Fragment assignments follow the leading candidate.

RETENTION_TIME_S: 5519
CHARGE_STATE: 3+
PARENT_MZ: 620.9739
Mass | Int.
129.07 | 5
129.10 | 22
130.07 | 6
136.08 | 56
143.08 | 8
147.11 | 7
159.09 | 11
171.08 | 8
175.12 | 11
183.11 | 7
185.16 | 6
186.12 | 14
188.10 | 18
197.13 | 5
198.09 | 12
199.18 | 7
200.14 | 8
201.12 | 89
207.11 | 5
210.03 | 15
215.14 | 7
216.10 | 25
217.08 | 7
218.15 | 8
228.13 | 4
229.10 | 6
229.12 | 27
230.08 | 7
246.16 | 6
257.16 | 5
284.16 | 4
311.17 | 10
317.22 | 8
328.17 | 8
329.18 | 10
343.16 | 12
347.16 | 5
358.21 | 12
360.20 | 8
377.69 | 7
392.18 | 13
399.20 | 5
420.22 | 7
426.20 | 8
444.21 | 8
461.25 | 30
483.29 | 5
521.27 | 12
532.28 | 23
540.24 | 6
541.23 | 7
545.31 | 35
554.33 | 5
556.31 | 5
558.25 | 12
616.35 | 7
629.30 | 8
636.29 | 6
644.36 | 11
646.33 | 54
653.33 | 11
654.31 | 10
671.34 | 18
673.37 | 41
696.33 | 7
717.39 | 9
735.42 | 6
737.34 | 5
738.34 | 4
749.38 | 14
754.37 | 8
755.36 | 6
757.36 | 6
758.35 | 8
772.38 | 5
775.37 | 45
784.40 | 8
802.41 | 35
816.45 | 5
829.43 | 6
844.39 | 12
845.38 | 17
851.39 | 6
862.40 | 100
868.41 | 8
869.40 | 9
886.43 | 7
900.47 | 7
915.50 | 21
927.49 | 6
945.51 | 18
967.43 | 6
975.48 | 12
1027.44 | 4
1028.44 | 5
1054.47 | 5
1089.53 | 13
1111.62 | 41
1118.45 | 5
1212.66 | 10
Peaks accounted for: {"y1 +R": 175.12, "y2 +A": 246.16, "y3 +N": 360.20, "y4 +T": 461.25, "y5 +A": 532.28, "y6 +N": 646.33, "y7 +E": 775.37, "y8 +S": 862.40, "y9 +I": 975.48, "y10 +N": 1089.53, "b2 +NT": 216.10, "b3 +I": 329.18, "b4 +D": 444.21, "b5 +N": 558.25, "b6 +L": 671.34, "b7 +T": 772.38, "y6-NH3": 629.30, "y7-H2O": 757.36, "y8-H2O": 844.39, "y8-NH3": 845.38, "b2-H2O": 198.09, "b3-H2O": 311.17, "b4-H2O": 426.20, "b5-H2O": 540.24, "b5-NH3": 541.23, "b6-H2O": 653.33, "b6-NH3": 654.31, "b7-H2O": 754.37, "b7-NH3": 755.36, "b8-H2O": 868.41, "b8-NH3": 869.40, "a2": 188.10, "int(IS-H2O)": 183.11, "int(TI-H2O)": 197.13, "int(NL-CO)": 200.14, "int(IS)": 201.12, "int(TI)": 215.14, "int(SE)": 217.08, "int(NL)": 228.13, "int(ID)": 229.12, "int(DN)": 230.08, "int(IDN)": 343.16}
Rank 1: NTIDNLTNISENATNAR (0.99)
Formula: C74H125N25O31
Error: +1.4 ppm
Share of listed intensity explained: 53%
Cleavages seen: 15 of 16
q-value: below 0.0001
Protein match: B-type flagellin (fliC, P72151)
Residues: 428-444
Protein's organism: Pseudomonas aeruginosa

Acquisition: Sample from Pseudomonas aeruginosa PAO1. Cells lysed by sonication; protein precipitated with ammonium acetate in methanol, reduced, alkylated and digested with trypsin; nanoLC-MS/MS on an EASY-nLC 1000 with a Q Exactive Plus, label-free shotgun proteomics. Recorded for this sample: strain: PAO1; material: cell lysate; medium: iron-starvation medium. Digestion protease: trypsin.